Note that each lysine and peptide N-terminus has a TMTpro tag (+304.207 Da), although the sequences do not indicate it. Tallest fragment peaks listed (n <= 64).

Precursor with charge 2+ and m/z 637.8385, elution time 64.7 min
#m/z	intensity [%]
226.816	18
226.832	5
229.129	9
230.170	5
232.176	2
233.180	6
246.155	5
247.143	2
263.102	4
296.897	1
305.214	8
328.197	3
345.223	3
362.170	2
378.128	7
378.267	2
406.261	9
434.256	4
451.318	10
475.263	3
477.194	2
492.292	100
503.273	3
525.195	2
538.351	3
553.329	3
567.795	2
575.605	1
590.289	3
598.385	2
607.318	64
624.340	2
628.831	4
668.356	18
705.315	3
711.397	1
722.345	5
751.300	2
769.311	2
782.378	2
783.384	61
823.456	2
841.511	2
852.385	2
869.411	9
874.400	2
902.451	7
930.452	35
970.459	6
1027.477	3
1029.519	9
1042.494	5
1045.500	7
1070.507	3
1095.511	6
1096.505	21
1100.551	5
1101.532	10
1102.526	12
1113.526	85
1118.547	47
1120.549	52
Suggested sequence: TFDDFVAR - very high, 99%
Modified residues: only the fixed ones
Chemical formula: C52[13C]7H88N12[15N]2O17
Cleavages seen: 7 of 7
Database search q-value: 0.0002
From protein: arsenite-transporting ATPase (Bd3762, Q6MH03)
Location: 83-90
Protein's organism: Bdellovibrio bacteriovorus
Measured neutral mass: 1273.662 Da
Explained peaks:
246.155  y2
345.223  y3
492.292  y4
607.318  y5
722.345  y6
869.411  y7
406.261  b1
553.329  b2
668.356  b3
783.384  b4
930.452  b5
1029.519  b6
1100.551  b7
229.129  y2-NH3
328.197  y3-NH3
475.263  y4-NH3
590.289  y5-NH3
705.315  y6-NH3
852.385  y7-NH3
378.267  a1
902.451  a5
628.831  precursor-H2O++
247.143  FV internal
263.102  FD internal
362.170  DFV internal
378.128  FDD internal
477.194  DDFV internal
525.195  FDDF internal
305.214  tag ion

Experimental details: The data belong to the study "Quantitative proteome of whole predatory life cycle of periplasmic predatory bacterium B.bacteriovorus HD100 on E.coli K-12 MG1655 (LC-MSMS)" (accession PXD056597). Source species: Bdellovibrio bacteriovorus HD100. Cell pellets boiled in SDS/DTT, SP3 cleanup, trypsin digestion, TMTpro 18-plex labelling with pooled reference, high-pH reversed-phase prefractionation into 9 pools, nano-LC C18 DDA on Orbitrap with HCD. Conditions of this sample: strain: HD100 and K-12 MG1655; material: cell pellet; genotype: wild type; medium: Ca/HEPES buffer. Cleaved with trypsin. Instrument used: Orbitrap Fusion Lumos.